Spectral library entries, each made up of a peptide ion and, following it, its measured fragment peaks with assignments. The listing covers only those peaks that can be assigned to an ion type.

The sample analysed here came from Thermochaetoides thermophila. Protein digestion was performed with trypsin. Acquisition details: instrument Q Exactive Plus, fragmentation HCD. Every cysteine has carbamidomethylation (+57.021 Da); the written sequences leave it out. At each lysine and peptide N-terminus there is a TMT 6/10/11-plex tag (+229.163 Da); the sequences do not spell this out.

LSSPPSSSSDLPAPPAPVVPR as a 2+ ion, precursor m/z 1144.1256
230.169/479 tag ion,255.144/95 y(2)-NH3,266.148/74 internal-PAP,272.171/162 y(2),315.257/189 a(1),343.253/407 b(1),402.291/78 a(2),430.285/478 b(2),489.320/317 a(3),499.308/235 b(3)-H2O
517.316/873 b(3),567.358/207 y(5),614.371/68 b(4),735.446/99 y(7),798.453/86 b(6),815.475/119 y(8)-NH3,832.502/600 y(8),885.488/66 b(7),885.971/557 y(18)++,1000.591/821 y(10)
1113.675/999 y(11),1135.118/247 precursor-H2O++,1174.578/670 b(10),1287.656/193 b(11),1315.720/88 y(13),1402.760/66 y(14),1427.748/72 a(13),1455.743/189 b(13),1489.798/118 y(15),1673.882/190 y(17)
1770.932/219 y(18)
P(correct): 99%

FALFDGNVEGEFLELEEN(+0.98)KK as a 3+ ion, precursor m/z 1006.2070
120.080/236 F immonium,230.169/874 tag ion,349.242/99 a(1),367.269/999 y(2)++,376.275/386 y(1),377.237/158 b(1),424.783/172 y(3)++,448.274/366 b(2),561.358/342 b(3),674.889/92 y(7)++
708.426/244 b(4),733.532/551 y(2),823.455/497 b(5),848.559/300 y(3),880.476/114 b(6),994.517/426 b(7),1093.588/172 b(8),1094.589/179 b(8) isotope,1097.588/101 y(15)++,1098.080/179 y(15)++ isotope
1106.647/125 y(5),1219.728/151 y(6),1222.629/137 b(9),1348.766/89 y(7),1349.764/92 y(7) isotope,1408.699/101 b(11)
P(correct): 99%

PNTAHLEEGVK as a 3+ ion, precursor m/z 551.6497
110.071/602 H immonium,230.170/376 tag ion,375.707/717 b(5)++,376.275/638 y(1),432.249/135 b(6)++,475.343/111 y(2),496.770/217 b(7)++,532.365/416 y(3),542.312/144 b(3),585.355/107 a(4)
589.801/108 b(9)++,613.349/999 b(4),643.398/82 y(4)-H2O,661.407/440 y(4),772.440/99 y(5)-H2O,790.450/551 y(5),903.532/244 y(6)
P(correct): 99%

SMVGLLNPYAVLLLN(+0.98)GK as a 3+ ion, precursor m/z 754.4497
228.133/79 internal-LN,230.169/38 tag ion,233.128/187 internal-PY-CO,261.122/101 internal-PY,332.159/261 internal-PYA,376.273/57 y(1),431.227/43 internal-PYAV,433.295/346 y(2),446.201/28 internal-NPYA,530.312/27 y(3)-H2O
547.315/44 b(3),548.322/571 y(3),643.394/45 y(4)-H2O,661.406/518 y(4),717.416/222 b(5),774.491/178 y(5),830.500/275 b(6),887.574/103 y(6),916.541/24 a(7),944.541/999 b(7)
986.645/24 y(7),1204.659/26 b(9),1275.699/67 b(10),1374.761/29 b(11)
P(correct): 99%

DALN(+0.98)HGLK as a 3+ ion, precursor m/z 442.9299
110.071/521 H immonium,195.087/42 internal-HG,225.097/88 internal-N(+0.98)H-CO,230.169/138 tag ion,253.092/17 internal-N(+0.98)H,310.114/14 internal-N(+0.98)HG,342.222/190 y(4)++,345.196/110 b(1),359.246/11 y(1)-NH3,376.274/359 y(1)
382.198/124 b(5)-H2O++,388.238/62 a(2),391.204/255 b(5)++,399.736/27 y(5)++,410.710/66 b(6)-H2O++,416.233/267 b(2),419.715/87 b(6)++,436.926/133 precursor-H2O+++,476.258/11 b(7)++,489.358/255 y(2)
501.322/72 a(3),529.317/218 b(3),546.380/999 y(3),644.344/741 b(4),683.438/45 y(4),781.397/14 b(5),798.466/27 y(5),838.424/13 b(6)
P(correct): 99%